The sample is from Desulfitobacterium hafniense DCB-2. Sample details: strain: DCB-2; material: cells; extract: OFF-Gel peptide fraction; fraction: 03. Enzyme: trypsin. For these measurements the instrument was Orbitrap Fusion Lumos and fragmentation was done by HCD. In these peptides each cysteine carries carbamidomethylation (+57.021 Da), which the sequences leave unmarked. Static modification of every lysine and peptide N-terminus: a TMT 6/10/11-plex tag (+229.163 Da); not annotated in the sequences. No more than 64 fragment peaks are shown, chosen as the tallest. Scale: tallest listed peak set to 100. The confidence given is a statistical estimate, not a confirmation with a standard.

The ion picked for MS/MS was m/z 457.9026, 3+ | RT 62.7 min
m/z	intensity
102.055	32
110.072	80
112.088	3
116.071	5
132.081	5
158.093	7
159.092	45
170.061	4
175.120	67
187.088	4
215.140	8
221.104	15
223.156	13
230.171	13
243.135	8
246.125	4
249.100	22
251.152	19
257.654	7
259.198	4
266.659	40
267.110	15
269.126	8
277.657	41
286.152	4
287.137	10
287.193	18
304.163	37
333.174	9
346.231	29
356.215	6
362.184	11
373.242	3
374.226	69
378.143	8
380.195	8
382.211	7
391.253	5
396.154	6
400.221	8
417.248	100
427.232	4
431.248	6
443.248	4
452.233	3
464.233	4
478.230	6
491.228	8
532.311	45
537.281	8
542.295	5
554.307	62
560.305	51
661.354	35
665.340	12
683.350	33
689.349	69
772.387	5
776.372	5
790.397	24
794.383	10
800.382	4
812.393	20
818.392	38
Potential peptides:
1. GSWEEHLER (prob. 99%)
Modifications: only the fixed ones
Formula: C57[13C]4H91N16[15N]O19
Calculated monoisotopic mass: 1370.6782 Da
Precursor error: +5.7 ppm
Matched intensity: 89%
Taxon: Desulfitobacterium hafniense
Observed mass: 1370.686 Da
Identified fragments: 417.248 [y3] | 110.072 [imm(H)] | 374.226 [b2] | 689.349 [b4] | 175.120 [y1] | 554.307 [y4] | 560.305 [b3] | 532.311 [a3] | 159.092 [imm(W)] | 277.657 [y4++] | 818.392 [b5] | 304.163 [y2] | 661.354 [a4] | 683.350 [y5] | 102.055 [imm(E)] | 346.231 [a2] | 790.397 [a5] | 249.100 [EH-H2O internal] | 812.393 [y6] | 251.152 [HL internal] | 287.193 [b1] | 267.110 [EH internal] | 223.156 [HL-CO internal] | 230.171 [cleaved tag] | 665.340 [y5-H2O] | 362.184 [EHL-H2O internal] | 794.383 [y6-H2O] | 287.137 [y2-NH3] | 333.174 [y5-H2O++] | 378.143 [EEH-H2O internal] | 491.228 [y7-NH3++] | 243.135 [LE internal] | 400.221 [y3-NH3] | 380.195 [EHL internal] | 215.140 [LE-CO internal] | 537.281 [y4-NH3] | 158.093 [y1-NH3] | 356.215 [b2-H2O] | 478.230 [b6++] | 396.154 [EEH internal] | 542.295 [b3-H2O] | 259.198 [a1] | 286.152 [y2-H2O] | 800.382 [b5-H2O] | 112.088 [imm(R-NH3)]